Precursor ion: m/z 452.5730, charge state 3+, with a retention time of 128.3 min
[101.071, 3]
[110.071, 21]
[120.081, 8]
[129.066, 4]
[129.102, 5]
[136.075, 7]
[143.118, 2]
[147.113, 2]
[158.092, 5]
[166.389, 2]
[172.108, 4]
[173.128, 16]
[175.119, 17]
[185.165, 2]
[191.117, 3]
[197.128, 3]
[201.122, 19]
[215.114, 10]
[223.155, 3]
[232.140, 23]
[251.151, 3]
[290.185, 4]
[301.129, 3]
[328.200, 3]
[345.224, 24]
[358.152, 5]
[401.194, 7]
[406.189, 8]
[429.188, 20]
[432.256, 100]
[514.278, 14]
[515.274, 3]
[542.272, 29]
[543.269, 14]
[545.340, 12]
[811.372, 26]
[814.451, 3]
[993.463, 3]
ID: AGYHLPGDISLGR [99%]
Modified residues: none; Elemental formula: C60H94N18O18; Mass error: -1.6 ppm; Backbone bonds with an ion: 8 of 12; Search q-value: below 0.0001; Protein match: Fucoxanthin chlorophyll a/c protein 6 (Lhcf6, B8BX92); Measured neutral mass: 1354.697 Da; Residues the ladder does not order: A1-G2, Y3-H4, P6-D8
What each peak is: 101.071 (a2), 110.071 (immonium H), 129.066 (b2), 136.075 (immonium Y), 158.092 (y1-NH3), 173.128 (internal IS-CO), 175.119 (y1), 201.122 (internal IS), 215.114 (y2-NH3), 223.155 (internal HL-CO), 232.140 (y2), 251.151 (internal HL), 301.129 (internal YH), 328.200 (y3-NH3), 345.224 (y3), 358.152 (internal GYH), 401.194 (a4), 406.189 (b8++), 429.188 (b4), 432.256 (y4), 514.278 (a5), 542.272 (b5), 545.340 (y5), 811.372 (b8)

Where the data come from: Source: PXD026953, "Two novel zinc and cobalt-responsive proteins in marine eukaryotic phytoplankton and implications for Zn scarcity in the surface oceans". The sample: organism: Thalassiosira pseudonana; strain: CCMP1335; material: whole cells; treatment: zinc added (no cobalt); time: log phase; medium: EDTA-buffered trace metal seawater medium. Proteins were subjected to digestion with trypsin. Spectra from Q Exactive.